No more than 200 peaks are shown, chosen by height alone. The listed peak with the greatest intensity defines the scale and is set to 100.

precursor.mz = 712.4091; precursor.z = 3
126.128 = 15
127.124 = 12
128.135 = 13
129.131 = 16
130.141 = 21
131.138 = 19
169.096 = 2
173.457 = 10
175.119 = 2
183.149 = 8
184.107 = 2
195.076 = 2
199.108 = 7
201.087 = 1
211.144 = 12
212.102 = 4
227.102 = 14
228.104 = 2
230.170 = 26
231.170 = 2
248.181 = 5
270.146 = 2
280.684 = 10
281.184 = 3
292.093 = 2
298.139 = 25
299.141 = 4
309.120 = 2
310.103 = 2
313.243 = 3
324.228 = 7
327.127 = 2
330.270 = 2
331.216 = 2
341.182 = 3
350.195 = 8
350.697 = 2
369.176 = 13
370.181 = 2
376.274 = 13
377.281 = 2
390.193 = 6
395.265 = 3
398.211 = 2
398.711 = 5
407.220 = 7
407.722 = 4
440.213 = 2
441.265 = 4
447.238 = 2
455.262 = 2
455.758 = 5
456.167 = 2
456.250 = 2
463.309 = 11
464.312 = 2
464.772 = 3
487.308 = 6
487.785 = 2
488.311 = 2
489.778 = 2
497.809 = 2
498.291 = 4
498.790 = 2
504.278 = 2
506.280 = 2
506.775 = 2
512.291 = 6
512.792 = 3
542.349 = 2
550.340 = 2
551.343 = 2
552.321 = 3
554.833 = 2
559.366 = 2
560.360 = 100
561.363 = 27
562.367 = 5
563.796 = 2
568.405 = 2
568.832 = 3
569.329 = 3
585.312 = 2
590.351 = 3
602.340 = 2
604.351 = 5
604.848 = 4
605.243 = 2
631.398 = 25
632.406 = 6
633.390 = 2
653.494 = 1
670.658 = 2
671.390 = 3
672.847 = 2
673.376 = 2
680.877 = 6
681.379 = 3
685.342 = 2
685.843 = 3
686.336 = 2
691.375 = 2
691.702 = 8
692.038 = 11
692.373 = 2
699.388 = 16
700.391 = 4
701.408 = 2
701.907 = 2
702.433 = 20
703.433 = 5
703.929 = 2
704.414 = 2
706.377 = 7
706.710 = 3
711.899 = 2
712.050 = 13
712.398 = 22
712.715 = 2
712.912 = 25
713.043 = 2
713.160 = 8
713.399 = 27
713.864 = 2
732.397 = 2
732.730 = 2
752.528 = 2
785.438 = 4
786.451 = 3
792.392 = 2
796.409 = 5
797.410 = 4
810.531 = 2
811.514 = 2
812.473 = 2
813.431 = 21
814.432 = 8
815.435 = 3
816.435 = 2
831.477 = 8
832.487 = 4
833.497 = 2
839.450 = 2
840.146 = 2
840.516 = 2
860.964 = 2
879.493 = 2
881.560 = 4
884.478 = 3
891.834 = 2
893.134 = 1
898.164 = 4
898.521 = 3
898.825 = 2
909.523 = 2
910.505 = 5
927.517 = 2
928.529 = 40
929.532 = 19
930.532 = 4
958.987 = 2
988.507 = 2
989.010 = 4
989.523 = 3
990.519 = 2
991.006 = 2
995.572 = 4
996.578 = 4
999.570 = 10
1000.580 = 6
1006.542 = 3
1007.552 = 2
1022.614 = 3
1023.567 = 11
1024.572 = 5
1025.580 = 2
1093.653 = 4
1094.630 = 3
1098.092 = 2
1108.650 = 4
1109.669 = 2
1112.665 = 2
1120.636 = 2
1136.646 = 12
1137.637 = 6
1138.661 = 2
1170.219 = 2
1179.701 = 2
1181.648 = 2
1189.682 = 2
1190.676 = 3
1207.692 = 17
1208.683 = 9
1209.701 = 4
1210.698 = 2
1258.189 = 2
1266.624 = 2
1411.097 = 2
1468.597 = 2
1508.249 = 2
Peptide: NPDEK(tmt)PLIAPEAAPSK(tmt)
Confidence: 99%
Modifications: a TMT 6/10/11-plex tag on K5 and a TMT 6/10/11-plex tag on K16
Chemical formula: C90[13C]8H161N21[15N]2O29
Theoretical neutral mass: 2134.2040 Da
Intensity explained: 68%
Backbone bonds with an ion: 13 of 15
Neutral mass: 2134.205 Da
Residues the ladder does not order: N1-P2, P6-L7
What each peak is: y1 (376.27) | y2 (463.31) | y3 (560.36) | y3++ (280.68) | y4 (631.40) | y5 (702.43) | y6 (831.48) | y7 (928.53) | y7++ (464.77) | y8 (999.57) | y9 (1112.67) | y12++ (840.52) | b2 (212.10) | b3 (327.13) | b4 (456.17) | b5 (813.43) | b5++ (407.22) | b7 (1023.57) | b7++ (512.29) | b8 (1136.65) | b8++ (568.83) | b9 (1207.69) | b9++ (604.35) | y3-H2O (542.35) | y7-H2O (910.51) | y7-H2O++ (455.76) | y7-NH3++ (456.25) | y9-H2O (1094.63) | b2-NH3 (195.08) | b3-H2O (309.12) | b3-NH3 (310.10) | b5-NH3 (796.41) | b5-H2O++ (398.21) | b5-NH3++ (398.71) | b6-NH3++ (447.24) | b7-NH3 (1006.54) | b9-H2O (1189.68) | b9-NH3 (1190.68) | a2 (184.11) | a5 (785.44) | a7 (995.57) | a8 (1108.65) | a9 (1179.70) | AP internal (169.10) | PL-CO internal (183.15) | PE-CO internal (199.11) | EA internal (201.09) | PL internal (211.14) | PE internal (227.10) | APE internal (298.14) | PLI internal (324.23) | APEA internal (369.18) | PLIA internal (395.27) | EK(tmt) internal (487.31) | K(tmt)PL internal (568.41) | PDEK(tmt) internal (699.39) | PDEK(tmt)PL internal (909.52) | tag ion (230.17) | reporter (126.13) | reporter (127.12) | reporter (128.14) | reporter (129.13) | reporter (130.14) | reporter (131.14) | PE internal isotope (228.10) | y3++ isotope (281.18) | APE internal isotope (299.14) | APEA internal isotope (370.18) | y1 isotope (377.28) | b5++ isotope (407.72) | y2 isotope (464.31) | EK(tmt) internal isotope (488.31) | b7++ isotope (512.79) | y3 isotope (561.36) | y3 2nd isotope (562.37) | b8++ isotope (569.33) | b9++ isotope (604.85) | y4 isotope (632.41) | PDEK(tmt) internal isotope (700.39) | y5 isotope (703.43) | b5-NH3 isotope (797.41) | b5 isotope (814.43) | b5 2nd isotope (815.44) | b5 3rd isotope (816.44) | y6 isotope (832.49) | y6 2nd isotope (833.50) | y7 isotope (929.53) | y7 2nd isotope (930.53) | a7 isotope (996.58) | y8 isotope (1000.58) | b7-NH3 isotope (1007.55) | b7 isotope (1024.57) | b7 2nd isotope (1025.58)

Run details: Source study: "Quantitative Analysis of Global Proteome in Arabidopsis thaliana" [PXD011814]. Sample: Arabidopsis thaliana. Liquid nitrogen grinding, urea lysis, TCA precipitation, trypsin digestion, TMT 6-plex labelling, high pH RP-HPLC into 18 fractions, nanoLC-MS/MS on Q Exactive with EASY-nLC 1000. Experimental condition: material: seedling. Digestion: trypsin. Setup: Q Exactive, HCD.